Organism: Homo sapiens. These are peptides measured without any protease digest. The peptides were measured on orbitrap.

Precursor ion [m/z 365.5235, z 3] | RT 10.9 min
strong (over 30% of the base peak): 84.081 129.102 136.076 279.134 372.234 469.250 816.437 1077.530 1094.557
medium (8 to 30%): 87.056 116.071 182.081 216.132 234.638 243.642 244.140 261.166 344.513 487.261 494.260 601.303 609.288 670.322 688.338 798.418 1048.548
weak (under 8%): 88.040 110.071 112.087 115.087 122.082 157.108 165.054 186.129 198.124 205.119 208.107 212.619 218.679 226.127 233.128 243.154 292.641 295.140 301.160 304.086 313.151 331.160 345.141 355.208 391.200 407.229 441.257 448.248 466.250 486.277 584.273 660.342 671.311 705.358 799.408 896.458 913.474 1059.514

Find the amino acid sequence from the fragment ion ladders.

Precursor: m/z 365.5235; charge: 3+; neutral mass: 1093.549 Da.

y series read C-terminus first; origin at water plus a proton (19.018):
y1 182.081: +163.063 = Y
y2 279.134: +97.053 = P
y3 407.229: +128.095 = K
y4 494.260: +87.031 = S
y5 609.288: +115.028 = D
Remainder from the last y ion to MH+: 485.27 = residues not identified by this step

b-ion series, N-terminus onward, starting at 1.007 (a proton):
b2 244.140: +243.133 = a gap that fits D + K, or R + S (order open)
b3 372.234: +128.094 = K
b4 486.277: +114.043 = N
b5 601.303: +115.026 = D
b6 688.338: +87.035 = S
b7 816.437: +128.099 = K
b8 913.474: +97.037 = P
Difference between MH+ less water and the last b ion: 163.07 = Y

From these steps alone: [gap 243.133]KNDSKPY.

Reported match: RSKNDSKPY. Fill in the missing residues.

243.133: RS, 243.133 by calculation
The whole peptide comes to 1093.552 Da, against 1093.549 measured.

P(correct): 0.99
Ion assignments: y1 +Y 182.081 | y2 +P 279.134 | y3 +K 407.229 | y4 +S 494.260 | y5 +D 609.288 | b2 +RS 244.140 | b3 +K 372.234 | b4 +N 486.277 | b4++ 243.642 | b5 +D 601.303 | b5++ 301.160 | b6 +S 688.338 | b7 +K 816.437 | b8 +P 913.474 | b2-H2O 226.127 | b3-NH3 355.208 | b4-NH3 469.250 | b4-H2O++ 234.638 | b5-NH3 584.273 | b5-NH3++ 292.641 | b6-H2O 670.322 | b6-NH3 671.311 | b7-H2O 798.418 | b7-NH3 799.408 | b8-NH3 896.458 | b8-H2O++ 448.248 | a6 660.342 | precursor 1094.557 | SK-H2O internal 198.124 | SK internal 216.132 | DSK-H2O internal 313.151 | DSK internal 331.160 | K-NH3 immonium 84.081 | N immonium 87.056 | D immonium 88.040 | R-NH3 immonium 112.087 | Y immonium 136.076